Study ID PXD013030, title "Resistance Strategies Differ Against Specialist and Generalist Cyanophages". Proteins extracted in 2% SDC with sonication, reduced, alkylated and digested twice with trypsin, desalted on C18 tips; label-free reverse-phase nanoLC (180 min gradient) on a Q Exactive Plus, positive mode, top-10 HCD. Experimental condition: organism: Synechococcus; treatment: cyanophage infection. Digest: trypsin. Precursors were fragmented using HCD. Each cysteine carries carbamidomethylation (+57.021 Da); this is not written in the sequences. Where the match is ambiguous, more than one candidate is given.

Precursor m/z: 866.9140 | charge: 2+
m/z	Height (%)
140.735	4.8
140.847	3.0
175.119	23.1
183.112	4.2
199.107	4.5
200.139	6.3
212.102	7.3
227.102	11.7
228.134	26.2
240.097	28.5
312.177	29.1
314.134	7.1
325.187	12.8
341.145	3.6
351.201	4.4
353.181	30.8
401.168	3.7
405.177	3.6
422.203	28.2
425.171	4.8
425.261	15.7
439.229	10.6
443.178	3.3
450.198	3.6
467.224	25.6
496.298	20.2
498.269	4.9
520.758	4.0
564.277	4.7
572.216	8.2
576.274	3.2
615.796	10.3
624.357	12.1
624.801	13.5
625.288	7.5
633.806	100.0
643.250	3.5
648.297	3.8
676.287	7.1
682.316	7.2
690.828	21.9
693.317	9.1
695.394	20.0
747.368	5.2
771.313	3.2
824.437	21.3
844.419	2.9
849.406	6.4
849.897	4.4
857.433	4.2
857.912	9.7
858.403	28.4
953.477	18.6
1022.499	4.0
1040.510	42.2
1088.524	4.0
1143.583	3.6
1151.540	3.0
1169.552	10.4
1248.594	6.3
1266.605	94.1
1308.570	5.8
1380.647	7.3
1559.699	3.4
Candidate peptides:
* (-17.03)-QQLNPESEEAQALHR	0.99
Mods: cyclisation to pyroglutamate on the N-terminus
Molecular formula: C72H113N23O27
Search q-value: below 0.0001
Precursor neutral mass: 1731.813 Da
Order taken from the database: Q1-Q2
Assignments:
ion	m/z
y1	175.119
internal-PE-CO	199.107
internal-LN-CO	200.139
a2	212.102
internal-PE	227.102
internal-LN	228.134
b2	240.097
y2	312.177
internal-PES	314.134
a3	325.187
internal-NPE	341.145
b3	353.181
y3	425.261
a4	439.229
internal-PESE	443.178
b4-NH3	450.198
b4	467.224
y4	496.298
y9²⁺	520.758
b5	564.277
internal-PESEE	572.216
y10-H2O²⁺	576.274
y5	624.357
y11-H2O²⁺	624.801
y11-NH3²⁺	625.288
y11²⁺	633.806
b6-NH3	676.287
y12-NH3²⁺	682.316
y12²⁺	690.828
b6	693.317
y6	695.394
y13²⁺	747.368
y7	824.437
p-H2O²⁺	857.912
p-NH3²⁺	858.403
y8	953.477
y9-H2O	1022.499
y9	1040.510
y10-H2O	1151.540
y10	1169.552
y11-H2O	1248.594
y11	1266.605
b12	1308.570
y12	1380.647